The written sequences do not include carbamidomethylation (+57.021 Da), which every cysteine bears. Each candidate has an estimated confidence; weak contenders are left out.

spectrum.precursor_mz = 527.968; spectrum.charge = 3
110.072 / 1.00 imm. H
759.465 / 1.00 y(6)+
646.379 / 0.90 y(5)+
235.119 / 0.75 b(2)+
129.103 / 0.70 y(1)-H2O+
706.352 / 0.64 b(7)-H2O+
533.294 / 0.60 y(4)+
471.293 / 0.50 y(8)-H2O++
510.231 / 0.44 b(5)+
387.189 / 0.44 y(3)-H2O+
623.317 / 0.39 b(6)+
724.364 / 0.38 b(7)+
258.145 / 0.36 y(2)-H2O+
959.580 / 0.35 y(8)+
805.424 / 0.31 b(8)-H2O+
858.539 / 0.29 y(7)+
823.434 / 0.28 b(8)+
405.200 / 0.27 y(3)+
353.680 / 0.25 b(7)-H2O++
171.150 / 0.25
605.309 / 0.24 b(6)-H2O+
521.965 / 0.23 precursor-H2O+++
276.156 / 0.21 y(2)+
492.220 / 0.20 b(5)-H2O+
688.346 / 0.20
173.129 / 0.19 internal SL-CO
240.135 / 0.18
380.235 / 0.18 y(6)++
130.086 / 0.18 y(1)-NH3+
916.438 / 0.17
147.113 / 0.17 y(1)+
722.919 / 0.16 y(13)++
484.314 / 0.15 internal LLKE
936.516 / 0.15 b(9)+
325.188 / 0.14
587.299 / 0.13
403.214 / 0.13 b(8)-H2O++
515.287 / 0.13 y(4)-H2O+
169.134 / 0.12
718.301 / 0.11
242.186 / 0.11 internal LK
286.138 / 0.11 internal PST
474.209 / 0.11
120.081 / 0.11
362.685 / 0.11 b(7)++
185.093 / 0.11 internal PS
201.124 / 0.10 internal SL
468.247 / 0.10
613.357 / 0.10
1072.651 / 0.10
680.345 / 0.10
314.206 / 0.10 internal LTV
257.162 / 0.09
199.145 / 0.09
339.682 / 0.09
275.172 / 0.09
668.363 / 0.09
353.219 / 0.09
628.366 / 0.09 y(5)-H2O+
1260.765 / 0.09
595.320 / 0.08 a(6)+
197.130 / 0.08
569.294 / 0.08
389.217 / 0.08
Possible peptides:
* HPSTSLTVLLKEEK (99%)
Elemental formula: C70H120N18O23 | Bond coverage: 11 of 13 | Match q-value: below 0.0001 | Protein: Mitochondrial large ribosomal subunit (FUG_LOCUS179145, A0A2H3GLV3) | Residues: 285-298 | Measured neutral mass: 1580.882 Da | Order not shown by the fragments: S3-S5

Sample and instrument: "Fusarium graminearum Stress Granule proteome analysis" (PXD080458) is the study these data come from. Source organism: Fusarium graminearum. Conditions of this sample: extract: stress granule-enriched fraction. The proteins had been digested by trypsin. The mass spectrometer was Q Exactive.